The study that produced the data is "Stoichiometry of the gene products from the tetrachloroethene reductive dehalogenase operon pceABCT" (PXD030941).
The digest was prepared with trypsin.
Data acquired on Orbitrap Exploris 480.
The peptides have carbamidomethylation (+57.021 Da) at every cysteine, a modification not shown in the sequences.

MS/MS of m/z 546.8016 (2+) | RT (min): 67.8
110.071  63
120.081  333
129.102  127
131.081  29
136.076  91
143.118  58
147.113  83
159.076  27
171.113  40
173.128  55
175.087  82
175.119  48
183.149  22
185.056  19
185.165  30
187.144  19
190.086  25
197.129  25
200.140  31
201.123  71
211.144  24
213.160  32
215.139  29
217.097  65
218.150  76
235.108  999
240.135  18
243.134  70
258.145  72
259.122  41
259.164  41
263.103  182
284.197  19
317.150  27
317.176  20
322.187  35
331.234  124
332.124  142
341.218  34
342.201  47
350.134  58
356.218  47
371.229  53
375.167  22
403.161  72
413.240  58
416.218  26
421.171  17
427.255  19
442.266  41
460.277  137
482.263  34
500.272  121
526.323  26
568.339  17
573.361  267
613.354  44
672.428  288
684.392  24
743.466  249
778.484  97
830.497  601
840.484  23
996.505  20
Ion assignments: 120.08: imm(F); 129.10: y_1-H2O+; 131.08: internal SA-CO; 143.12: internal AV-CO; 147.11: y_1+; 159.08: internal SA; 171.11: internal AV; 185.17: internal VI-CO; 200.14: y_2-H2O+; 201.12: y_2-NH3+; 213.16: internal VI; 215.14: internal IE-CO; 218.15: y_2+; 235.11: a_2+; 240.14: internal SAV-H2O; 243.13: internal IE; 258.15: internal SAV; 263.10: b_2+; 284.20: internal AVI; 331.23: y_3+; 332.12: b_3-H2O+; 342.20: internal VIE; 350.13: b_3+; 356.22: internal IEL; 371.23: internal SAVI; 403.16: b_4-H2O+; 413.24: internal AVIE; 421.17: b_4+; 427.26: internal IELA; 442.27: y_4-H2O+; 460.28: y_4+; 573.36: y_5+; 672.43: y_6+; 743.47: y_7+; 830.50: y_8+
Candidate: DFSAVIELAK (prob. 0.99)
Molecular formula: C50H81N11O16; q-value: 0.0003; Observed mass: 1091.589 Da; Stretches of unproven order: D1-F2